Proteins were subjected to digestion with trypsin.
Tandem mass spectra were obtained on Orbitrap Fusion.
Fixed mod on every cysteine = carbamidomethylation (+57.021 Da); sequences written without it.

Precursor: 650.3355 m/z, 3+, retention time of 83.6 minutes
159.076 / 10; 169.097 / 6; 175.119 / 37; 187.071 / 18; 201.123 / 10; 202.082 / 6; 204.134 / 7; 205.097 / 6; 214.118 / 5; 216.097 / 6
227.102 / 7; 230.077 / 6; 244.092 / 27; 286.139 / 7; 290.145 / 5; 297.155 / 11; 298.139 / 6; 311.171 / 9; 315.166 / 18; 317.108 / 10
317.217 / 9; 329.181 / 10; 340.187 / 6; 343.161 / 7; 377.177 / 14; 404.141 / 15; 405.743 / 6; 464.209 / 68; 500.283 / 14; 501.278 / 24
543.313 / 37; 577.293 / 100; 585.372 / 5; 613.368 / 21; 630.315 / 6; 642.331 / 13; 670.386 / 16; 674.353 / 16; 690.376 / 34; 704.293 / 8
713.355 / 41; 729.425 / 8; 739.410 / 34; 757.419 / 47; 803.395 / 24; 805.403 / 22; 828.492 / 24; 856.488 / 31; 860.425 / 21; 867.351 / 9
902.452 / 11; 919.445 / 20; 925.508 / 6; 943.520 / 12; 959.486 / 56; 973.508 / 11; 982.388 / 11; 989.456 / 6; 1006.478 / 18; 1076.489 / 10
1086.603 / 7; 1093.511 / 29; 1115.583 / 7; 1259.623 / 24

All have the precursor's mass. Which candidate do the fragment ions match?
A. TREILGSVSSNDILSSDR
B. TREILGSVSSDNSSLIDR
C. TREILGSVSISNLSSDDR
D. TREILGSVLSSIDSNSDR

Candidate A. Per candidate, the matched b and y ions number 18 for A, 14 for B, 10 for C and 9 for D.

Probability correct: 99%
Fragment annotation: {"y1": 175.119, "LS internal": 201.123, "SN internal": 202.082, "ND internal": 230.077, "y2": 290.145, "SND internal": 317.108, "y3": 377.177, "SSND internal": 404.141, "y4": 464.209, "b4": 500.283, "y5": 577.293, "a5": 585.372, "b5": 613.368, "b12(2+)": 630.315, "b6": 670.386, "y6": 690.376, "a7": 729.425, "b7-H2O": 739.410, "b7": 757.419, "y7": 805.403, "a8": 828.492, "b8": 856.488, "y8": 919.445, "b9-H2O": 925.508, "b9": 943.520, "y9-NH3": 989.456, "y9": 1006.478, "y10-NH3": 1076.489, "y10": 1093.511, "b12": 1259.623}
Probable second peptide in the scan: GEGVGVEMPELGK, 2+, precursor 651.32. Ions: b2 187.071, y2 204.134, b3 244.092, y3 317.217, b4 343.161, y5 543.313, y6 674.353, y7 803.395, y9 959.486